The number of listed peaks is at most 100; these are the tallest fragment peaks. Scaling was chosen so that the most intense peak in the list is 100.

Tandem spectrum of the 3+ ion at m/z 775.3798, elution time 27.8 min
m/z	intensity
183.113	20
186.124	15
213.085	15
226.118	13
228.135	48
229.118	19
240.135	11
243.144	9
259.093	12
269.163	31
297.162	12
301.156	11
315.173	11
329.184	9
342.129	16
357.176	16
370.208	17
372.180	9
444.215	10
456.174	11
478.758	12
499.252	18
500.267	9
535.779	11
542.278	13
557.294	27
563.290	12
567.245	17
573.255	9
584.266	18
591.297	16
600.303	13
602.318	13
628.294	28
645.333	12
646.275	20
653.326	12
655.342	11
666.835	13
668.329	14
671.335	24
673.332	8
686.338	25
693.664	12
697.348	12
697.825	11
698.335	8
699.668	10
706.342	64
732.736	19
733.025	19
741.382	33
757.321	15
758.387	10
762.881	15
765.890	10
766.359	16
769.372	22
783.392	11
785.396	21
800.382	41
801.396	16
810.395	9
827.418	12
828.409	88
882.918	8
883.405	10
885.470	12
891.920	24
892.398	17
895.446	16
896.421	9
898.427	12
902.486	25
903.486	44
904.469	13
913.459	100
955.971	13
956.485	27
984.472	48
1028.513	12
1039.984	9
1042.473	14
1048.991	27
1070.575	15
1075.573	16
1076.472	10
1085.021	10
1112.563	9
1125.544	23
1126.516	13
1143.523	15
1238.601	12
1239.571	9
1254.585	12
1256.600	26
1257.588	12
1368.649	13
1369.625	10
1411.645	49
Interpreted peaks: y_2 +LH 269.163, y_3 +T 370.208, y_4 +E 499.252, y_5 +E 628.294, y_6 +L 741.382, y_7 +S 828.409, y_8^2 +K 478.758, y_9^2 +N 535.779, y_10^2 +E 600.303, y_12 +PD 1411.645, y_12^2 706.342, y_13^2 +L 762.881, y_14^2 +E 827.418, y_15^2 +E 891.920, y_16^2 +K 955.971, y_17^2 +G 984.472, y_18^2 +E 1048.991, y_18^3 699.668, b_3 +GAV 228.135, b_4 +E 357.176, b_7 +GKE 671.335, b_8 +E 800.382, b_9 +L 913.459, b_11 +PD 1125.544, b_12 +E 1254.585, b_13 +N 1368.649, b_20^2 1085.021, y_7-H2O 810.395, y_10-H2O^2 591.297, y_12-NH3^2 697.825, y_15-H2O^2 882.918, y_15-NH3^2 883.405, y_18-H2O^2 1039.984, b_7-H2O 653.326, b_9-H2O 895.446, b_9-NH3 896.421, a_4 329.184, a_9 885.470, p-H2O^3 769.372, int(GK) 186.124, int(PD) 213.085, int(VE) 229.118, int(NK) 243.144, int(EE) 259.093, int(PDE) 342.129, int(PDEN) 456.174, int(PDENK) 584.266
Interpretation: GAVEGKEELPDENKSLEETLH (near certain)
PTMs: none | Molecular formula: C98H158N26O39 | Share of listed intensity explained: 58% | Bond coverage: 17 of 20 | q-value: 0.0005 | From protein: Caveolae-associated protein 2 (CAVIN2, O95810)

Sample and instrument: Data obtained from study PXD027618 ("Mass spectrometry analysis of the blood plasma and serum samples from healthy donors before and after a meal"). The origin of the sample is Homo sapiens. The sample: material: blood serum; clinical group: healthy; extract: endogenous peptides (below 10 kDa ultrafiltrate, C18 desalted). Digestion enzyme: none used. Run on Q Exactive HF.